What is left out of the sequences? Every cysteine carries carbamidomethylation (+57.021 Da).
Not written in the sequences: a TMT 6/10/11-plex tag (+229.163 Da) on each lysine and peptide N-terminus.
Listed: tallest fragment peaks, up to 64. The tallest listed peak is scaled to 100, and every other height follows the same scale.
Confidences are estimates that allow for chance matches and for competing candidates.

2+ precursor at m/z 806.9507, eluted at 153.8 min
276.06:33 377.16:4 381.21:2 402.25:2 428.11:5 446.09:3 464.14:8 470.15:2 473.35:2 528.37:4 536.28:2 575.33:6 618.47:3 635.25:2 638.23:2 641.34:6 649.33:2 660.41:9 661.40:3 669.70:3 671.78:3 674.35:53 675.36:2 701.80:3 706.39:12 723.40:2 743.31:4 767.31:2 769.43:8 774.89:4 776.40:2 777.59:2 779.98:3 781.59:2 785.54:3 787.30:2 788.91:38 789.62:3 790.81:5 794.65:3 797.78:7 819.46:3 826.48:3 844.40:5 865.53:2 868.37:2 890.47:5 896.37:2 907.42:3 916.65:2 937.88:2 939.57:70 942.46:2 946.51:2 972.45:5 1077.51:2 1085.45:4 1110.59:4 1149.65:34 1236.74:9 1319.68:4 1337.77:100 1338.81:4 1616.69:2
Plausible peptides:
  QAVLGAGLPISTPC, firm
Modifications: only the fixed ones
Precursor error: +0.7 ppm
Matched intensity: 65%
Backbone bonds with an ion: 8 of 13
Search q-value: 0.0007
Organism: Homo sapiens
Specificity: one end was not made by the enzyme
Residues whose order the peaks leave open: Q1-V3, G5-A6, P9-I10, P13-C14
Ions assigned:
| m/z | ion |
|---|---|
| 276.06 | y2 |
| 377.16 | y3 |
| 446.09 | y4-H2O |
| 464.14 | y4 |
| 528.37 | b3 |
| 641.34 | b4 |
| 674.35 | y6 |
| 675.36 | y6 isotope |
| 787.30 | y7 |
| 844.40 | y8 |
| 939.57 | b8 |
| 972.45 | y10 |
| 1085.45 | y11 |
| 1149.65 | b10 |
| 1236.74 | b11 |
| 1319.68 | b12-H2O |
| 1337.77 | b12 |
| 1338.81 | b12 isotope |

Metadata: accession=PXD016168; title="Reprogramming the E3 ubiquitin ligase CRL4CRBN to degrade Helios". The biological source of the sample is Homo sapiens. Sample details: run type: fraction series; strain: Jurkat; material: cells; health: T-cell acute lymphoblastic leukemia cell line; time: 4 hours; tmt channels: vehicle (DMSO) x3, ALV1 1 µM, ALV2 1 µM; fraction: 6. Enzyme: trypsin. Spectra were recorded on Orbitrap Fusion Lumos using CID fragmentation. MS2 resolution: low (0.5 m/z tolerance).